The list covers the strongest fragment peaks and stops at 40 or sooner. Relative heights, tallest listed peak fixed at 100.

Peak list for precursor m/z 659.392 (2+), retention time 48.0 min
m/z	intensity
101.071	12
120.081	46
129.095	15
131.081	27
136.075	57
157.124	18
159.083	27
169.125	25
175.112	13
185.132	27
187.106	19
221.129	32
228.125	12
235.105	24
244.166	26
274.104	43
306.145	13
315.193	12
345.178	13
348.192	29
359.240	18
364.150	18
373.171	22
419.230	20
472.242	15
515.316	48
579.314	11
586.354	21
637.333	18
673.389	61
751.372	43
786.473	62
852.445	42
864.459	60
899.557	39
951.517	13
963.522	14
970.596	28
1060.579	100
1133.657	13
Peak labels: 136.075 immonium Y, 306.145 int. AYA, 348.192 b3+, 419.230 b4+, 515.316 y5+, 586.354 y6+, 673.389 y7+, 786.473 y8+, 899.557 y9+, 970.596 y10+, 1133.657 y11+
Peptide call: LAYALLSAPASLK 0.99
Mods: none | Intensity explained: 34% | Bond coverage: 7 of 12 | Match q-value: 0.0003 | Precursor neutral mass: 1316.769 Da

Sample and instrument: Protein digestion was performed with trypsin.